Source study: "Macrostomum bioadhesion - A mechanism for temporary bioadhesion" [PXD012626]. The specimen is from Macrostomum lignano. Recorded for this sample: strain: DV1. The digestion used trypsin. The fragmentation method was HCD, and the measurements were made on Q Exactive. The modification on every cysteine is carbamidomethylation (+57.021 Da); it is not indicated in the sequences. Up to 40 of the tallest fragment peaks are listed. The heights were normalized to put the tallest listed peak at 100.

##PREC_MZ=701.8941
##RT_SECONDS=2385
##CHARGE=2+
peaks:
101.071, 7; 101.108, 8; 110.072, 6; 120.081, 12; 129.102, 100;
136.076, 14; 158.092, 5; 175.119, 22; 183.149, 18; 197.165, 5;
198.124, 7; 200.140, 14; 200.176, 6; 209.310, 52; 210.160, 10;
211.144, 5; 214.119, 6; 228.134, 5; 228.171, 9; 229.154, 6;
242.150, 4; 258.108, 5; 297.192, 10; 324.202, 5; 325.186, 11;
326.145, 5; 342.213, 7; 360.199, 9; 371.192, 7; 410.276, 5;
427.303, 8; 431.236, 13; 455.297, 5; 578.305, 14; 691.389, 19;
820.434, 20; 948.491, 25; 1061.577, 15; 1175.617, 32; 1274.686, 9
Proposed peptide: KVNLQELFAGQR [firm]
Modifications: none | Calculated mass: 1401.7728 Da | Mass error: +0.6 ppm | Matched intensity: 59% | Cleavages seen: 10 of 11 | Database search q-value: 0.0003 | Observed mass: 1401.774 Da
Peak assignments:
- 1175.617: y10
- 948.491: y8
- 175.119: y1
- 820.434: y7
- 691.389: y6
- 1061.577: y9
- 578.305: y5
- 200.140: int. NL-CO
- 431.236: y4
- 120.081: imm(F)
- 325.186: b3-NH3
- 210.160: b2-H2O
- 228.171: b2
- 1274.686: y11
- 360.199: y3
- 427.303: a4
- 101.108: a1
- 342.213: b3
- 101.071: imm(Q)
- 371.192: int. LQE
- 200.176: a2
- 214.119: int. VN
- 211.144: b2-NH3
- 324.202: b3-H2O
- 258.108: int. QE
- 455.297: b4
- 228.134: int. NL
- 158.092: y1-NH3
- 242.150: int. LQ